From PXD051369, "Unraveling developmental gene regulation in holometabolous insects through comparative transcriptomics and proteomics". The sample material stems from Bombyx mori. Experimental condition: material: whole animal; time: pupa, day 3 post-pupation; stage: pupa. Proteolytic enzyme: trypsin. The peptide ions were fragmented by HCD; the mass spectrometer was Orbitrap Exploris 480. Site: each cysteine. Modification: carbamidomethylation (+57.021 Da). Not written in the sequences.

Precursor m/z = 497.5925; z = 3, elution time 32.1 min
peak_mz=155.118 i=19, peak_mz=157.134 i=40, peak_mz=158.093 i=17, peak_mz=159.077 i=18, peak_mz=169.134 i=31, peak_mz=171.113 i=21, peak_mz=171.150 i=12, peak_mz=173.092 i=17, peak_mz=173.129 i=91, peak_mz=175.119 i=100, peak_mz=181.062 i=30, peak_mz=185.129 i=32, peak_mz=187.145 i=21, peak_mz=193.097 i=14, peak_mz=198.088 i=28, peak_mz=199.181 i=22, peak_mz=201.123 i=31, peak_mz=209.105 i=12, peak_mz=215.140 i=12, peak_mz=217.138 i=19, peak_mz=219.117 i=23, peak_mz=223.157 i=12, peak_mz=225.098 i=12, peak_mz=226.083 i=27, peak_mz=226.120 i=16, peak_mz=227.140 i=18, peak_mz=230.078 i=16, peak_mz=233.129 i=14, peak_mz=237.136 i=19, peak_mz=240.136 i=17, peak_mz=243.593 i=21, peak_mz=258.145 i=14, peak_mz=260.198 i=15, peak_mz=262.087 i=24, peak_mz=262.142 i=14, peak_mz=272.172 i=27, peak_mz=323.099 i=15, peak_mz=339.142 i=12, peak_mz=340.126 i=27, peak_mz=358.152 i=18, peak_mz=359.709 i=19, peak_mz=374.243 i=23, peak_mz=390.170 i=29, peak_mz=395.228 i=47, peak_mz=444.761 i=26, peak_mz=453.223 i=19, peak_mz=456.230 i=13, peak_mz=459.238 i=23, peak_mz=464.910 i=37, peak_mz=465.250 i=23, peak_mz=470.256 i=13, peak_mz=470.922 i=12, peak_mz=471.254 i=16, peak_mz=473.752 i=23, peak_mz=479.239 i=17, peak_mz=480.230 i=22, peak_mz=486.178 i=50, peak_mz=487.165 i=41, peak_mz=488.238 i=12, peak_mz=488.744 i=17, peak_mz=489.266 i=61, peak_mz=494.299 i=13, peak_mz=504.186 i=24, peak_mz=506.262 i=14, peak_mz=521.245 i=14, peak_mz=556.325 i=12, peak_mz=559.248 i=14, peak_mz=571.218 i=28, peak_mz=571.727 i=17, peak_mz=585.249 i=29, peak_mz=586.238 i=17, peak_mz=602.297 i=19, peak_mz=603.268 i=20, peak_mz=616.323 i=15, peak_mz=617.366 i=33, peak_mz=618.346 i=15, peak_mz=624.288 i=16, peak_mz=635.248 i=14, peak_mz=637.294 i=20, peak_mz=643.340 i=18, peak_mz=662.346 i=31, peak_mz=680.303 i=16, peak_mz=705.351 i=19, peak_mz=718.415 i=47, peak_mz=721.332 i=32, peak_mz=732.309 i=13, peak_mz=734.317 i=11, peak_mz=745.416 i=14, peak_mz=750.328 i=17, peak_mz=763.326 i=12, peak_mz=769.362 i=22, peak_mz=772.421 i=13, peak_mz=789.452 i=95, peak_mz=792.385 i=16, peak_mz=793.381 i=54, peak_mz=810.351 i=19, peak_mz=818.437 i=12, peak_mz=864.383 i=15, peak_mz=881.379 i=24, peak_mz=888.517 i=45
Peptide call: QNNM[Oxidation]VVATKDNLK
ID confidence: almost certain
Modifications: oxidation on M4
Formula: C61H107N19O22S
Theoretical neutral mass: 1489.7559 Da
Mass error: -0.1 ppm
Cleavages seen: 8 of 12
Measured neutral mass: 1489.756 Da
Interpreted peaks: 225.098 b2-18, 226.083 b2-17, 260.198 y2, 339.142 b3-18, 340.126 b3-17, 359.709 y6(2+), 374.243 y3, 395.228 y7(2+), 444.761 y8(2+), 471.254 y4-18, 486.178 b4-18, 487.165 b4-17, 489.266 y4, 494.299 y9(2+), 504.186 b4, 585.249 b5-18, 586.238 b5-17, 616.323 y11-17(2+), 617.366 y5, 718.415 y6, 772.421 y7-17, 789.452 y7, 888.517 y8